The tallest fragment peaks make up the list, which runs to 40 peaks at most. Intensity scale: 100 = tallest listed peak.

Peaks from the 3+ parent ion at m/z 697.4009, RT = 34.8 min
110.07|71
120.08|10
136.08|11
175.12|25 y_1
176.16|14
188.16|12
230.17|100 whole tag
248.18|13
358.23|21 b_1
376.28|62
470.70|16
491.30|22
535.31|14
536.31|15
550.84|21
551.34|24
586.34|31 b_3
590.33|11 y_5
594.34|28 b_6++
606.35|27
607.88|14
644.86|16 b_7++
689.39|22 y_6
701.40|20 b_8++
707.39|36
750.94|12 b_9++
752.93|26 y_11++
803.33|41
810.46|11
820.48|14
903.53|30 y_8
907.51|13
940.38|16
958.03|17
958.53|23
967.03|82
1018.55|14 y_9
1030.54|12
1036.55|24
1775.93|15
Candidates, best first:
- (tmt)-QLDEK(tmt)DTLVSQLSR - secure
Modified residues: a TMT 6/10/11-plex tag on the N-terminus and a TMT 6/10/11-plex tag on K5; Elemental formula: C84[13C]8H158N22[15N]2O30; Precursor mass error: +1.1 ppm; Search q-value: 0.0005; Protein match: Myosin-1 (MYH1, P12882); Residues: 1294-1307; Measured neutral mass: 2089.181 Da

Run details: Taxon: Homo sapiens. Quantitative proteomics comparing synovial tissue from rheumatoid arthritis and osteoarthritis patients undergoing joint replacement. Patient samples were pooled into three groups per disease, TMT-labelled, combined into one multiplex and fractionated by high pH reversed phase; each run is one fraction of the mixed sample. Sample details: run type: fraction series; material: synovial tissue; mixed groups: rheumatoid arthritis pools and osteoarthritis pools; extract: high pH reversed-phase peptide fraction. The protease used was trypsin. Which instrument and fragmentation? Q Exactive and HCD.